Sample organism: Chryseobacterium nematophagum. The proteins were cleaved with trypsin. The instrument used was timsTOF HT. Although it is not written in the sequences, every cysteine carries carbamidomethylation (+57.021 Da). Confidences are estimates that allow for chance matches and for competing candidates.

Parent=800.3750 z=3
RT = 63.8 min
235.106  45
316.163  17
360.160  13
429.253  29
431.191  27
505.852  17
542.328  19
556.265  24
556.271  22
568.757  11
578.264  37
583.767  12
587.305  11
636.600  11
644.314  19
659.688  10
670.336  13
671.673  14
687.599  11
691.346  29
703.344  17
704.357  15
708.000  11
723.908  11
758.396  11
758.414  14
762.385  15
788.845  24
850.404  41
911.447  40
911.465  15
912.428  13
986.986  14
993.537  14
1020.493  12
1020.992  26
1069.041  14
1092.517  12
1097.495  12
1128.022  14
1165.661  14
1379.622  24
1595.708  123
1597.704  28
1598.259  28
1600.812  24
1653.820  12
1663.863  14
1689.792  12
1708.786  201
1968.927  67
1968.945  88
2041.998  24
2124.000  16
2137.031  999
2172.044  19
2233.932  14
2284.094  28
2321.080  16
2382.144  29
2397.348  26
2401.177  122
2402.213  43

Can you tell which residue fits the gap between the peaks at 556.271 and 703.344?
The residue mass of phenylalanine (F) is 147.068, which matches the gap of 147.073.

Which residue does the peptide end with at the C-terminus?
H (histidine).

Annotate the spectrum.
556.271	y5
703.344	y6 +F
850.404	y7 +F
568.757	y10^2+ +GND
1379.622	y12 +DK
1595.708	y14 +TD
1708.786	y15 +I
911.447	y16^2+ +I
1968.927	y17 +F
2137.031	y19 +PA
2284.094	y20 +F
360.160	b3 +DFP
431.191	b4 +A
578.264	b5 +F
691.346	b6 +I
1020.493	b9 +ITD
235.106	a2
429.253	internal-PAFI

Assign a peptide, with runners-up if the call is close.
DFPAFIITDDKGNDFFADLTH [confident]